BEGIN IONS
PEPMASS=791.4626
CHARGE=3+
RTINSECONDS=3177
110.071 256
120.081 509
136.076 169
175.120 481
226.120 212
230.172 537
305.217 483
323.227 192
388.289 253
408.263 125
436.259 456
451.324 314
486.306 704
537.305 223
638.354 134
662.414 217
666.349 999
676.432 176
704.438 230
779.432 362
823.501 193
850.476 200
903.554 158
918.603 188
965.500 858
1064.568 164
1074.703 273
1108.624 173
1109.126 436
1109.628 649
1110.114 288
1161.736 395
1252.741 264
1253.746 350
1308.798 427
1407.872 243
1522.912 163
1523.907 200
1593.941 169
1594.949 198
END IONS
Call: [+304.2071]-MTELADVFSGVK[+304.2071]PLTR
P(correct): 90%
Modified residues: a TMTpro tag on the N-terminus and a TMTpro tag on K12 | Molecular formula: C94[13C]14H180N22[15N]4O30S | Calculated mass: 2371.3430 Da | Mass error: +9.7 ppm | From protein: WASH complex subunit 5 (Washc5, Q8C2E7) | Species: Mus musculus | Residues the ladder does not order: G10-V11, P13-T15
Peak annotations:
175.120 y1+
486.306 y4+
918.603 y5+
1074.703 y7+
1161.736 y8+
1308.798 y9+
1407.872 y10+
704.438 y10++
1522.912 y11+
1593.941 y12+
436.259 b1+
537.305 b2+
666.349 b3+
779.432 b4+
850.476 b5+
965.500 b6+
1064.568 b7+
408.263 a1+
638.354 a3+
676.432 internal SGVK[+304.2071]
120.081 imm(F)
305.217 intact tag
1523.907 y11+ isotope
1594.949 y12+ isotope

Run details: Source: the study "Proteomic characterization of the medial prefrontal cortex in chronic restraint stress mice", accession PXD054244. Species: Mus musculus. Digestion was done with trypsin. The peptides were measured on Orbitrap Fusion Lumos.